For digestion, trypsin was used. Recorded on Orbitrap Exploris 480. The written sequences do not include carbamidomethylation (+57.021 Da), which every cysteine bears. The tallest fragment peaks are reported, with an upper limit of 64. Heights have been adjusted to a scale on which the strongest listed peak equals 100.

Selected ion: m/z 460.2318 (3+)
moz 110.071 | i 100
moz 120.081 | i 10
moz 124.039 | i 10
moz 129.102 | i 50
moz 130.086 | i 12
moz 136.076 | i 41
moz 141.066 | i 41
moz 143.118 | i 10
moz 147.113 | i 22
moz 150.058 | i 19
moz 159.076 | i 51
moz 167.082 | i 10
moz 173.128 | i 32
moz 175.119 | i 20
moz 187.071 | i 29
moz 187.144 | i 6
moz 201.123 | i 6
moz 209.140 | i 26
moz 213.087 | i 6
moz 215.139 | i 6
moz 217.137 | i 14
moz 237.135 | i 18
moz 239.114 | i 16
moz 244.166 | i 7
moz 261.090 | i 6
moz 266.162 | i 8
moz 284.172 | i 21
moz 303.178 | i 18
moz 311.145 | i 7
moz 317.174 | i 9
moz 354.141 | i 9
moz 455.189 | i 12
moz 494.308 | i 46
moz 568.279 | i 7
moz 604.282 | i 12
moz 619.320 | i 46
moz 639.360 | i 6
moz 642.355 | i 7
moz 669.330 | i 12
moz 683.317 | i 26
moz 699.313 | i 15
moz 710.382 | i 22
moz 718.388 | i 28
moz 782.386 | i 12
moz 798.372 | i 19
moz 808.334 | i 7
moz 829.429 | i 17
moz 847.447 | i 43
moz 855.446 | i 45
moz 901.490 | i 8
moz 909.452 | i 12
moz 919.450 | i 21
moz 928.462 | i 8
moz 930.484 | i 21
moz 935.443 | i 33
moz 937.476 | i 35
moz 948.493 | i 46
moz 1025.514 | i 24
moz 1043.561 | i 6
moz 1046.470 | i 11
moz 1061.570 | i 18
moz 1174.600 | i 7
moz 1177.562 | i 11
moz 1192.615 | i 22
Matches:
  GEMLTHTDPLHK, probability 99%
Molecular formula: C59H95N17O19S | Precursor neutral mass: 1377.674 Da | Order taken from the database: G1-E2, T7-D8, P9-L10
Assigned peaks:
moz 110.071 | i 100 | annotation imm(H)
moz 120.081 | i 10 | annotation n/a
moz 124.039 | i 10 | annotation n/a
moz 129.102 | i 50 | annotation y1-18
moz 130.086 | i 12 | annotation y1-17
moz 136.076 | i 41 | annotation n/a
moz 141.066 | i 41 | annotation n/a
moz 143.118 | i 10 | annotation n/a
moz 147.113 | i 22 | annotation y1
moz 150.058 | i 19 | annotation n/a
moz 159.076 | i 51 | annotation a2
moz 167.082 | i 10 | annotation n/a
moz 173.128 | i 32 | annotation n/a
moz 175.119 | i 20 | annotation n/a
moz 187.071 | i 29 | annotation b2
moz 187.144 | i 6 | annotation n/a
moz 201.123 | i 6 | annotation n/a
moz 209.140 | i 26 | annotation n/a
moz 213.087 | i 6 | annotation n/a
moz 215.139 | i 6 | annotation n/a
moz 217.137 | i 14 | annotation n/a
moz 237.135 | i 18 | annotation n/a
moz 239.114 | i 16 | annotation n/a
moz 244.166 | i 7 | annotation n/a
moz 261.090 | i 6 | annotation n/a
moz 266.162 | i 8 | annotation y2-18
moz 284.172 | i 21 | annotation y2
moz 303.178 | i 18 | annotation n/a
moz 311.145 | i 7 | annotation n/a
moz 317.174 | i 9 | annotation n/a
moz 354.141 | i 9 | annotation int(HTD)
moz 455.189 | i 12 | annotation int(THTD)
moz 494.308 | i 46 | annotation y4
moz 568.279 | i 7 | annotation n/a
moz 604.282 | i 12 | annotation n/a
moz 619.320 | i 46 | annotation n/a
moz 639.360 | i 6 | annotation n/a
moz 642.355 | i 7 | annotation n/a
moz 669.330 | i 12 | annotation n/a
moz 683.317 | i 26 | annotation n/a
moz 699.313 | i 15 | annotation n/a
moz 710.382 | i 22 | annotation y6
moz 718.388 | i 28 | annotation n/a
moz 782.386 | i 12 | annotation n/a
moz 798.372 | i 19 | annotation n/a
moz 808.334 | i 7 | annotation n/a
moz 829.429 | i 17 | annotation y7-18
moz 847.447 | i 43 | annotation y7
moz 855.446 | i 45 | annotation n/a
moz 901.490 | i 8 | annotation n/a
moz 909.452 | i 12 | annotation n/a
moz 919.450 | i 21 | annotation n/a
moz 928.462 | i 8 | annotation n/a
moz 930.484 | i 21 | annotation y8-18
moz 935.443 | i 33 | annotation n/a
moz 937.476 | i 35 | annotation n/a
moz 948.493 | i 46 | annotation y8
moz 1025.514 | i 24 | annotation n/a
moz 1043.561 | i 6 | annotation y9-18
moz 1046.470 | i 11 | annotation n/a
moz 1061.570 | i 18 | annotation y9
moz 1174.600 | i 7 | annotation y10-18
moz 1177.562 | i 11 | annotation n/a
moz 1192.615 | i 22 | annotation y10